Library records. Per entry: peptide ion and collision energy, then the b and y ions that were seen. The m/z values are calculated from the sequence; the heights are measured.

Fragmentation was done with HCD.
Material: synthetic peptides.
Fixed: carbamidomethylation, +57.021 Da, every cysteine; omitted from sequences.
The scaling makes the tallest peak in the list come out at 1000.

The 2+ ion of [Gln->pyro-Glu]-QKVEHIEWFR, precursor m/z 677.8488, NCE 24
175.12   260 = y(1)
240.13   200 = b(2)
322.19   250 = y(2)
339.20   330 = b(3)
444.23   200 = y(6)²⁺
468.25   490 = b(4)
508.27   470 = y(3)
508.75   270 = y(7)²⁺
558.29   400 = y(8)²⁺
605.30   600 = b(5)
637.31   1000 = y(4)
718.39   730 = b(6)
750.39   940 = y(5)
847.43   420 = b(7)
1016.49   480 = y(7)
1033.51   140 = b(8)
1115.56   110 = y(8)
1180.58   150 = b(9)

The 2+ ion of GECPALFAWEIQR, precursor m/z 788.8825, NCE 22
175.12   70 = y(1)
187.07   40 = b(2)
303.18   90 = y(2)
347.10   580 = b(3)
416.26   100 = y(3)
444.15   20 = b(4)
515.19   100 = b(5)
545.30   170 = y(4)
615.84   560 = y(10)²⁺
628.28   390 = b(6)
695.85   950 = y(11)²⁺
731.38   300 = y(5)
775.34   260 = b(7)
802.42   500 = y(6)
846.38   160 = b(8)
949.49   790 = y(7)
1032.46   100 = b(9)
1062.57   220 = y(8)
1133.61   70 = y(9)
1161.50   50 = b(10)
1230.66   1000 = y(10)
1274.59   40 = b(11)
1390.69   20 = y(11)
1402.65   30 = b(12)

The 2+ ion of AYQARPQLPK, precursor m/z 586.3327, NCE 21
147.11   40 = y(1)
235.11   40 = b(2)
244.17   940 = y(2)
357.25   60 = y(3)
464.75   60 = b(8)²⁺
469.28   150 = y(8)²⁺
513.28   130 = b(9)²⁺
550.81   40 = y(9)²⁺
582.36   140 = y(5)
590.30   140 = b(5)
738.46   30 = y(6)
809.50   100 = y(7)
815.42   120 = b(7)
928.50   1000 = b(8)
937.56   110 = y(8)

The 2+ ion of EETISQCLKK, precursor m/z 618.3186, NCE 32
147.11   130 = y(1)
259.09   220 = b(2)
275.21   140 = y(2)
360.14   140 = b(3)
382.21   60 = y(6)²⁺
388.29   50 = y(3)
438.75   70 = y(7)²⁺
489.28   180 = y(8)²⁺
548.32   140 = y(4)
553.80   50 = y(9)²⁺
676.38   130 = y(5)
763.41   1000 = y(6)
876.50   230 = y(7)
977.54   310 = y(8)
1106.59   10 = y(9)

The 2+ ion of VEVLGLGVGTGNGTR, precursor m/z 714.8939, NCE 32
175.12   40 = y(1)
229.12   860 = b(2)
328.19   440 = b(3)
333.19   30 = y(3)
441.27   30 = b(4)
447.23   20 = y(4)
498.29   90 = b(5)
504.25   80 = y(5)
551.30   40 = y(12)²⁺
605.30   100 = y(6)
611.38   20 = b(6)
662.32   610 = y(7)
668.40   40 = b(7)
761.39   200 = y(8)
818.41   1000 = y(9)
931.50   230 = y(10)
988.52   870 = y(11)
1101.60   330 = y(12)
1200.67   120 = y(13)